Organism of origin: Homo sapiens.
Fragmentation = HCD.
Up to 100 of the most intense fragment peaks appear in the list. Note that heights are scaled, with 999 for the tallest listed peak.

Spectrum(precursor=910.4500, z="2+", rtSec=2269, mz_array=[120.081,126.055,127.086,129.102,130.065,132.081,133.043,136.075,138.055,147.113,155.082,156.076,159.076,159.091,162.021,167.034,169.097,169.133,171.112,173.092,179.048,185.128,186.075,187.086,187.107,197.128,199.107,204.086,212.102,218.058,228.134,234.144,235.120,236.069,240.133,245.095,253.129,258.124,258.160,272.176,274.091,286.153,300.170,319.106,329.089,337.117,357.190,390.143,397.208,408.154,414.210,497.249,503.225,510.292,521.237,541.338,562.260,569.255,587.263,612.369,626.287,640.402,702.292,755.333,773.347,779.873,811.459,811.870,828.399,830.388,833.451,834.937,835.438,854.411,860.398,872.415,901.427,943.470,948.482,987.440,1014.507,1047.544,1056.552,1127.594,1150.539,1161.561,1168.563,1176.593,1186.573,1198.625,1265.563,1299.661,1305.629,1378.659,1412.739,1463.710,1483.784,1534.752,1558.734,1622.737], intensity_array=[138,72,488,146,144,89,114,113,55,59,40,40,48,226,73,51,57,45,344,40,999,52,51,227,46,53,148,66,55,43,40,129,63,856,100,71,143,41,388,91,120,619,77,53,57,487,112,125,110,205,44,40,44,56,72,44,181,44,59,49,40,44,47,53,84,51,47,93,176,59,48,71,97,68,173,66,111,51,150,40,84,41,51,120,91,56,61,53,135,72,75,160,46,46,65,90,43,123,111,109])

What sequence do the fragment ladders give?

With a charge of 2+, the precursor at m/z 910.4500 amounts to 1818.885 Da as a neutral molecule.

y ions: C-terminus first, starting mass water plus a proton (19.018):
y1 179.048: +160.030 = C(+57.02)
y2 236.069: +57.021 = G
y3 337.117: +101.048 = T
y4 408.154: +71.037 = A
y5 521.237: +113.083 = L/I
y? 833.451: +312.214 = a gap consistent with R + R
y? 948.482: +115.031 = D
y? 1047.544: +99.062 = V
y? 1176.593: +129.049 = E
y? 1305.629: +129.036 = E
y? 1463.710: +158.081 = a gap that fits A + S, or G + T (order open)
y? 1534.752: +71.042 = A
Taking the last y ion from MH+ leaves 285.14 = a gap that fits E + R, or V + W (order open)

b-ion series, N-terminus onward, starting at 1.007 (a proton):
b2 286.153: +285.146 = a gap that fits E + R, or V + W (order open)
b3 357.190: +71.037 = A
b4 414.210: +57.020 = G
b? 773.347: +359.137 = an unresolved gap
b? 872.415: +99.068 = V
b? 987.440: +115.025 = D
b? 1186.573: +199.133 = a gap that fits A + K (order open)
b? 1299.661: +113.088 = L/I
b? 1412.739: +113.078 = L/I
b? 1483.784: +71.045 = A
Interval from the last b ion to the full peptide (MH+ less H2O): 318.10 = an unresolved gap

Joining the ladders at b 414.210 and y 1305.629: 101.06 = T

From these steps alone: [gap 285.146]AGTEEVD[gap 199.133]LLATGC[Carbamidomethyl]. I and L are not distinguished.

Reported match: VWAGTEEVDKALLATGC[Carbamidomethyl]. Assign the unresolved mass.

The gap of 285.146 is VW, calculated 285.148.
The gap of 199.133 is KA, calculated 199.132.
The whole peptide comes to 1818.882 Da, against 1818.885 measured.

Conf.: confident, 99%
Fragment assignments: 179.048 y1, 236.069 y2, 286.153 b2, 337.117 y3, 258.160 a2, 159.091 imm(W), 408.154 y4, 1299.661 b12, 948.482 y9, 1186.573 b11, 390.143 y4-H2O, 1534.752 y15, 133.043 imm(C(cam)), 357.190 b3, 901.427 precursor-H2O²⁺, 1463.710 y14, 773.347 b7, 521.237 y5, 854.411 b8-H2O, 872.415 b8, 1412.739 b13, 1168.563 b11-H2O, 1176.593 y11, 755.333 b7-H2O, 319.106 y3-H2O, 185.128 AL internal, 833.451 y8, 159.076 GT internal, 1305.629 y12, 414.210 b4, 503.225 y5-H2O, 218.058 y2-H2O, 1483.784 b14, 258.124 WA internal, 1047.544 y10, 987.440 b9, 626.287 b6-H2O, 173.092 AT internal, 155.082 AT-H2O internal, 497.249 b5-H2O